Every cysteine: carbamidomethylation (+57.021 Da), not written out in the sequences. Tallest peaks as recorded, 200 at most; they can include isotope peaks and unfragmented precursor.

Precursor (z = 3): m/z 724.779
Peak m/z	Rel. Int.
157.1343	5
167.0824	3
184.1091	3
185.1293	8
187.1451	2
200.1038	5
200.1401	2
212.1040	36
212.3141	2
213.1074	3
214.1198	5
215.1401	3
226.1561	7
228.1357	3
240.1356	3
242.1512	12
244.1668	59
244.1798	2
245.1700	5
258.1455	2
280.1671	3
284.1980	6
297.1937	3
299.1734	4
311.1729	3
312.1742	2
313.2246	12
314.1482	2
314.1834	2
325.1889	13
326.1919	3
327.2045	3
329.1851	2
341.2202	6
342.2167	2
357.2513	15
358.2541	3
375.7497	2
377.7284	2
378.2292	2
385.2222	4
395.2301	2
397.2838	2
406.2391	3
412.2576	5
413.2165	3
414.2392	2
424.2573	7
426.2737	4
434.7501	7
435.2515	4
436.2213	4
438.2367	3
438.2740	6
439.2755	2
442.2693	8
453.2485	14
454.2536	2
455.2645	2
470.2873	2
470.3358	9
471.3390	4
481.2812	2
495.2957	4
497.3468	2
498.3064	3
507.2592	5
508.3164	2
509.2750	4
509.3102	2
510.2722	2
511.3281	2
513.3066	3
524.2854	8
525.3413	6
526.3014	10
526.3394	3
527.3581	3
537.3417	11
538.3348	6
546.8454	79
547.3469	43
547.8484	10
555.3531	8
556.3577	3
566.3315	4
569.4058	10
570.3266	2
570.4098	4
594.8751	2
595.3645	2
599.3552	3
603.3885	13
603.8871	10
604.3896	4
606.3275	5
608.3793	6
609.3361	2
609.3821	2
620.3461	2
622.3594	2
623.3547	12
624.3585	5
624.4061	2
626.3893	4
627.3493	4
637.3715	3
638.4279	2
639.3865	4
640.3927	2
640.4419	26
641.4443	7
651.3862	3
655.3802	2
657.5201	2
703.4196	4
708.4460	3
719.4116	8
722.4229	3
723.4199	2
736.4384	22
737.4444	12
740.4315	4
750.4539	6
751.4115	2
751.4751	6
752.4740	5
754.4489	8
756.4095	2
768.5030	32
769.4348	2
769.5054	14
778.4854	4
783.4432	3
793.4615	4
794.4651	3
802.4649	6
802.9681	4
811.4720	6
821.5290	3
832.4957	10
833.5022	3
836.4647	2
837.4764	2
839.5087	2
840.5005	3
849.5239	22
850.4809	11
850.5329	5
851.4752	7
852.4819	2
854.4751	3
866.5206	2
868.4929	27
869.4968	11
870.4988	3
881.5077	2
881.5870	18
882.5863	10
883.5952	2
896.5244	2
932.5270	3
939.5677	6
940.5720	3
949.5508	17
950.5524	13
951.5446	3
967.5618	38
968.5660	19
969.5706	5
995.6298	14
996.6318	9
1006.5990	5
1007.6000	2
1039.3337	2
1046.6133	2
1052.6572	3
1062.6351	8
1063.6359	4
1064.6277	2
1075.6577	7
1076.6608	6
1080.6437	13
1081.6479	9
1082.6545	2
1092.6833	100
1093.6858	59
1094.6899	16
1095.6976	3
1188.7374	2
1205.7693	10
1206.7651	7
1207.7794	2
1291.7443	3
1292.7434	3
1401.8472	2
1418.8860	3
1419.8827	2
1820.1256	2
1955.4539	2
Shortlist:
  LGGITIAQGGVLPNIQAVLLPK: firm
Modifications: none; Chemical formula: C100H174N26O27; Monoisotopic mass: 2171.3042 Da; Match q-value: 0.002; Precursor neutral mass: 2171.315 Da; Peptide ends: one end was not made by the enzyme; Order not shown by the fragments: L1-G3, P21-K22
Peak identities: 157.1343 is IA-CO internal | 184.1091 is PN-CO internal | 185.1293 is IA internal | 187.1451 is IT-CO internal | 200.1038 is AQ internal | 200.1401 is a3 | 212.1040 is PN internal | 213.1074 is PN internal 13C | 214.1198 is GGV internal | 215.1401 is IT internal | 226.1561 is y2-H2O | 228.1357 is b3 | 242.1512 is IQ internal | 244.1668 is y2 | 245.1700 is y2 13C | 284.1980 is AVL internal | 299.1734 is QAV internal | 313.2246 is a4 | 314.1482 is AQGG internal | 325.1889 is LPN internal | 326.1919 is LPN internal 13C | 327.2045 is GGVL internal | 329.1851 is GGIT internal | 341.2202 is b4 | 357.2513 is y3 | 358.2541 is y3 13C | 397.2838 is AVLL internal | 412.2576 is IQAV internal | 414.2392 is TIAQ internal | 424.2573 is b5-H2O | 438.2740 is LPNI internal | 439.2755 is LPNI internal 13C | 442.2693 is b5 | 453.2485 is PNIQ internal | 454.2536 is PNIQ internal 13C | 470.3358 is y4 | 471.3390 is y4 13C | 524.2854 is PNIQA internal | 527.3581 is a6 | 537.3417 is b6-H2O | 538.3348 is y10-NH3(2+) | 546.8454 is y10(2+) | 547.3469 is y10(2+) 13C | 547.8484 is y10(2+) 13C2 | 555.3531 is b6 | 556.3577 is b6 13C | 569.4058 is y5 | 570.4098 is y5 13C | 594.8751 is y11-NH3(2+) | 603.3885 is y11(2+) | 603.8871 is y11(2+) 13C | 604.3896 is y11(2+) 13C2 | 608.3793 is b7-H2O | 609.3821 is b7-H2O 13C | 623.3547 is PNIQAV internal | 624.3585 is PNIQAV internal 13C | 626.3893 is b7 | 640.4419 is y6 | 641.4443 is y6 13C | 736.4384 is b8-H2O | 737.4444 is b8-H2O 13C | 751.4751 is y7-NH3 | 752.4740 is y7-NH3 13C | 754.4489 is b8 | 768.5030 is y7 | 769.5054 is y7 13C | 793.4615 is b9-H2O | 794.4651 is b9-H2O 13C | 811.4720 is b9 | 840.5005 is a10 | 850.4809 is b10-H2O | 868.4929 is b10 | 869.4968 is b10 13C | 870.4988 is b10 13C2 | 881.5870 is y8 | 882.5863 is y8 13C | 883.5952 is y8 13C2 | 939.5677 is a11 | 940.5720 is a11 13C | 949.5508 is b11-H2O | 950.5524 is b11-H2O 13C | 967.5618 is b11 | 968.5660 is b11 13C | 969.5706 is b11 13C2 | 995.6298 is y9 | 996.6318 is y9 13C | 1052.6572 is a12 | 1062.6351 is b12-H2O | 1063.6359 is b12-H2O 13C | 1075.6577 is y10-NH3 | 1076.6608 is y10-NH3 13C | 1080.6437 is b12 | 1081.6479 is b12 13C | 1082.6545 is b12 13C2 | 1092.6833 is y10 | 1093.6858 is y10 13C | 1094.6899 is y10 13C2 | 1095.6976 is y10 13C3 | 1188.7374 is y11-NH3 | 1205.7693 is y11 | 1206.7651 is y11 13C | 1291.7443 is b14 | 1292.7434 is b14 13C | 1401.8472 is y14-NH3 | 1418.8860 is y14 | 1419.8827 is y14 13C

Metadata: Protein cleavage by trypsin. Which instrument and fragmentation? Q Exactive and HCD.